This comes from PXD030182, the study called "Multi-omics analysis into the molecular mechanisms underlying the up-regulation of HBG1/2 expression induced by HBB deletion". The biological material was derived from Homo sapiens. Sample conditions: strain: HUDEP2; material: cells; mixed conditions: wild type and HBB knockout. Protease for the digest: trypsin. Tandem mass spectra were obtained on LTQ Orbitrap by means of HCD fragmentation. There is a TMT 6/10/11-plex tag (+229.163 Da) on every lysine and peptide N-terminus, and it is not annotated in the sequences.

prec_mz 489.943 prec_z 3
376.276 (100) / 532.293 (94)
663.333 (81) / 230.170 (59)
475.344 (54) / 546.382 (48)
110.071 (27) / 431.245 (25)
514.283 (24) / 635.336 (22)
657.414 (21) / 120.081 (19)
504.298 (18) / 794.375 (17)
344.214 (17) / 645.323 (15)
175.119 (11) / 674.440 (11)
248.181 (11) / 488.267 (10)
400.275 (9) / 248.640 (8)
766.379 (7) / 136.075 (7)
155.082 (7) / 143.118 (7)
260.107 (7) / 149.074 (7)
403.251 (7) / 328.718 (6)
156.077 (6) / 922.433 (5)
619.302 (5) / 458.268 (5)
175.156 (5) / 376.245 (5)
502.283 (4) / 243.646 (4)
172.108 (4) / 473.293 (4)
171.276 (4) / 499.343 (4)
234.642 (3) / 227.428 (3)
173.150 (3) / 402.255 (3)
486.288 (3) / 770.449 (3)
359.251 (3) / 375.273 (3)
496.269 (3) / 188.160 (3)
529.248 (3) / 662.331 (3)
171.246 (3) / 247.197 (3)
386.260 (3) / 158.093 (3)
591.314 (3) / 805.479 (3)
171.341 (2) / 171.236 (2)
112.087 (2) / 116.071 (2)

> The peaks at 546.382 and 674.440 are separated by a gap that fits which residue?
Taking the difference yields 128.058, in agreement with glutamine (Q), residue mass 128.059.

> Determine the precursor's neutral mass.
Computed: 1466.807 Da. Method: (m/z − 1.00728) × 3.

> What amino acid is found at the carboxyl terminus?
It is lysine (K).

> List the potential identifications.
1. NSTMMQAVK, probability 0.99

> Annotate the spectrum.
230.17 (intact tag) | 260.11 (internal-MQ) | 344.21 (b1) | 359.25 (y1-17) | 376.28 (y1) | 431.25 (b2) | 475.34 (y2) | 504.30 (a3) | 514.28 (b3-18) | 532.29 (b3) | 546.38 (y3) | 635.34 (a4) | 645.32 (b4-18) | 657.41 (y4-17) | 663.33 (b4) | 674.44 (y4) | 766.38 (a5) | 794.38 (b5) | 805.48 (y5) | 922.43 (b6)

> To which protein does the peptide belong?
mRNA-decapping enzyme 1A (DCP1A, Q9NPI6), residues 338 to 346.

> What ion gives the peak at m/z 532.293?
m/z: 532.293 | Ion: b3 | Description: the first 3 residues (NST), charge 1+

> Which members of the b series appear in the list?
b1, b2, b3, b4, b5 and b6.

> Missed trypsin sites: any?
None present.